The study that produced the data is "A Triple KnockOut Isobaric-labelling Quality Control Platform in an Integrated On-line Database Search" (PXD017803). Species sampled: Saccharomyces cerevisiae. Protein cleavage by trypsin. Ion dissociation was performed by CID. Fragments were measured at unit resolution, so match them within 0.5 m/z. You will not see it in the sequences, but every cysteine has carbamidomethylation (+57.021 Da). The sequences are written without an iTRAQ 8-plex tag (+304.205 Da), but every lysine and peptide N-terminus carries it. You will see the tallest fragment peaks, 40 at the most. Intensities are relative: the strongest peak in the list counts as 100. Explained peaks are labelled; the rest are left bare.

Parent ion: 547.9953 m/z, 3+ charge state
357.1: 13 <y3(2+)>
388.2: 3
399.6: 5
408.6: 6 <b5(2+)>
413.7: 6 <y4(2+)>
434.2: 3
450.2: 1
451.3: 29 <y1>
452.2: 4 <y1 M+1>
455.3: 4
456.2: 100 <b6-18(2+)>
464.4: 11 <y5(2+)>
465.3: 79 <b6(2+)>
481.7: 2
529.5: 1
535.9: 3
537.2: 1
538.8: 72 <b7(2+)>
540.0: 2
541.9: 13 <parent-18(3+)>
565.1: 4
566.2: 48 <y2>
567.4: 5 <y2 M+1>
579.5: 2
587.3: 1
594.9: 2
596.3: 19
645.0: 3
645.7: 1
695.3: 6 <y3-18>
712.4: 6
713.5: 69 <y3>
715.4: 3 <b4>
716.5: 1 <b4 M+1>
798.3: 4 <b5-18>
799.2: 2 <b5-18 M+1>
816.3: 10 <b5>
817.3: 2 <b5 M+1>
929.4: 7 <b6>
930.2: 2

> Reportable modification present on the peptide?
Nope.

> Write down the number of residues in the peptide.
9 residues in total.

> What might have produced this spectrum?
EIPATIFDK
Confidence: confident